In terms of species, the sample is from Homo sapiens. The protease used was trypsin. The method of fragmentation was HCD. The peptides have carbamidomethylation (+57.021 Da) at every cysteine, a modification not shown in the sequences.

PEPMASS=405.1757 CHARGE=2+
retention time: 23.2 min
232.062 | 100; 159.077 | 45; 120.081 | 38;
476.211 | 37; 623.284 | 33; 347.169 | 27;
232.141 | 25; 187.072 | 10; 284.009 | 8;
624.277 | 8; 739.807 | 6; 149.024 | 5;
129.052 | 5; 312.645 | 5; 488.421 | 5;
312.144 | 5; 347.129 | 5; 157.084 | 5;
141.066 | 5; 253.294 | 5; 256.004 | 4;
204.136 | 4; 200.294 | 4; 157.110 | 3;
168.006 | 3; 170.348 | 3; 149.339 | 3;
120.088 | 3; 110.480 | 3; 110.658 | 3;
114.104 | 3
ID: DAFEN(+0.98)GR
ID confidence: confident, 98%
Formula: C33H48N10O14 | Monoisotopic mass: 808.3351 Da | Precursor error: +2.1 ppm | Organism: Homo sapiens | Order not fixed by the main ion series: D1-A2, G6-R7
Explained peaks:
232.062 | 100 none; 159.077 | 45 a2; 120.081 | 38 immonium F;
476.211 | 37 y4; 623.284 | 33 y5; 347.169 | 27 y3;
232.141 | 25 y2; 187.072 | 10 b2; 284.009 | 8 none;
624.277 | 8 none; 739.807 | 6 none; 149.024 | 5 none;
129.052 | 5 none; 312.645 | 5 none; 488.421 | 5 none;
312.144 | 5 y5(2+); 347.129 | 5 none; 157.084 | 5 none;
141.066 | 5 none; 253.294 | 5 none; 256.004 | 4 none;
204.136 | 4 none; 200.294 | 4 none; 157.110 | 3 y1-18;
168.006 | 3 none; 170.348 | 3 none; 149.339 | 3 none;
120.088 | 3 none; 110.480 | 3 none; 110.658 | 3 none;
114.104 | 3 none